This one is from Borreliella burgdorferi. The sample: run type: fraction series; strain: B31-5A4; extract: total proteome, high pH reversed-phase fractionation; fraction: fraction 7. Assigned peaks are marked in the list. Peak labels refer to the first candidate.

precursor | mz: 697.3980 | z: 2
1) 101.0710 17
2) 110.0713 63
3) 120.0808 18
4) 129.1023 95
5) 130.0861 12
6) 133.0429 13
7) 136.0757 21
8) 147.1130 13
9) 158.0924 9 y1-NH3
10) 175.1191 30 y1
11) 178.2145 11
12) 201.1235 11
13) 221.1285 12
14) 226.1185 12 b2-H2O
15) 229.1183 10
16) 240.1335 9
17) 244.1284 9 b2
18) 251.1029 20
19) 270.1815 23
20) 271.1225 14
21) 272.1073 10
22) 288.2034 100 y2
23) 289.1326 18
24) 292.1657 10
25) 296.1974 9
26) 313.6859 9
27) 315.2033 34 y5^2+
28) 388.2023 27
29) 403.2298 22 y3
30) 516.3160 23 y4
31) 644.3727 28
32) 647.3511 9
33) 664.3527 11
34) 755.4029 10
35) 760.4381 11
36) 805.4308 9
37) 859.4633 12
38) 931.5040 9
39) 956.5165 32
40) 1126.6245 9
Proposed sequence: KN(deam)IKS(ph)LILDLR
Match probability: 0.80
Other possibilities: KNIKS(ph)LILDLR via the M+1 peak (prob. 0.15)
The 1 Da shift has two readings: isotope or deamidation.
Observed mass: 1392.781 Da